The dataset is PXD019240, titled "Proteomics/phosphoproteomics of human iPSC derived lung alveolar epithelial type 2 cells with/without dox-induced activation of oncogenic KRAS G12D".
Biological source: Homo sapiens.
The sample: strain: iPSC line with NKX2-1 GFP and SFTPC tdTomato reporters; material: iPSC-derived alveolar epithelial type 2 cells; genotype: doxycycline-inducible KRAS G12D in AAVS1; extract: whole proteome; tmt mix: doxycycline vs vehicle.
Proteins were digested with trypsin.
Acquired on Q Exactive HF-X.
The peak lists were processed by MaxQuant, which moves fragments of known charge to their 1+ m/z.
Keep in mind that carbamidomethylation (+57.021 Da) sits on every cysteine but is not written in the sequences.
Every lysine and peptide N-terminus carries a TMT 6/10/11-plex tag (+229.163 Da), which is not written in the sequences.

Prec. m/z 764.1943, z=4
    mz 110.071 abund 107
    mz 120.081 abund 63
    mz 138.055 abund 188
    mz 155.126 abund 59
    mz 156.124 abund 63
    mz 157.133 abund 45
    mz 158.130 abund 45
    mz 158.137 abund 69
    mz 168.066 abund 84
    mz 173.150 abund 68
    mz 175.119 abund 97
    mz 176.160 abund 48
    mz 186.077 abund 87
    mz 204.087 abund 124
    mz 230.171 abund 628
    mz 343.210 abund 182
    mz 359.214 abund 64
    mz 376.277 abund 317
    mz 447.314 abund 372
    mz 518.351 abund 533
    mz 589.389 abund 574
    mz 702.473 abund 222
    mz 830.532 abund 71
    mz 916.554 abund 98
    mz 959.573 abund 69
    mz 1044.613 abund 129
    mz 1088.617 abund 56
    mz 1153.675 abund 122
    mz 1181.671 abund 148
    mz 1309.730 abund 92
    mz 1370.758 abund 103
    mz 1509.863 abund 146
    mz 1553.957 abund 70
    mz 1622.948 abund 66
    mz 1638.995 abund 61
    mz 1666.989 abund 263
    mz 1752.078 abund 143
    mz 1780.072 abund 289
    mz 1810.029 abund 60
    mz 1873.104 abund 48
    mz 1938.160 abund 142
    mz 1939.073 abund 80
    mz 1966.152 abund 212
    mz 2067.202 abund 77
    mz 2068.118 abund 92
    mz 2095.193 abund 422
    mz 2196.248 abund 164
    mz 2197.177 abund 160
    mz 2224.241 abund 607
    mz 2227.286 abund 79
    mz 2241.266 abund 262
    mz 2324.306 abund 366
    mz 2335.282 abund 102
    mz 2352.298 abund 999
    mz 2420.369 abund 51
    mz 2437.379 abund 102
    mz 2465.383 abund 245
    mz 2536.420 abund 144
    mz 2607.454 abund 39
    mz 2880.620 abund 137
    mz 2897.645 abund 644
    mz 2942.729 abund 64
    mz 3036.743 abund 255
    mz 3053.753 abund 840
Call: EAKEQHQKLWEEQLAAAK (very strong)
Chemical formula: C126[13C]16H229N31[15N]4O38 | Calculated monoisotopic mass: 3052.7481 Da | Precursor mass error: -0.0 ppm | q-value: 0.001 | Organism: Homo sapiens
Fragment ions:
  110.071 immonium H
  230.171 intact tag
  359.214 b1+
  376.277 y1+
  447.314 y2+
  518.351 y3+
  589.389 y4+
  702.473 y5+
  830.532 y6+
  916.554 b4+
  959.573 y7+
  1044.613 b5+
  1088.617 y8+
  1153.675 a6+
  1181.671 b6+
  1309.730 b7+
  1370.758 y10-NH3+
  1638.995 a8+
  1666.989 b8+
  1752.078 a9+
  1780.072 b9+
  1873.104 y12+
  1938.160 a10+
  1966.152 b10+
  2067.202 a11+
  2095.193 b11+
  2196.248 a12+
  2224.241 b12+
  2324.306 a13+
  2335.282 b13-NH3+
  2352.298 b13+
  2437.379 a14+
  2465.383 b14+
  2536.420 b15+
  2607.454 b16+
  3053.753 parent+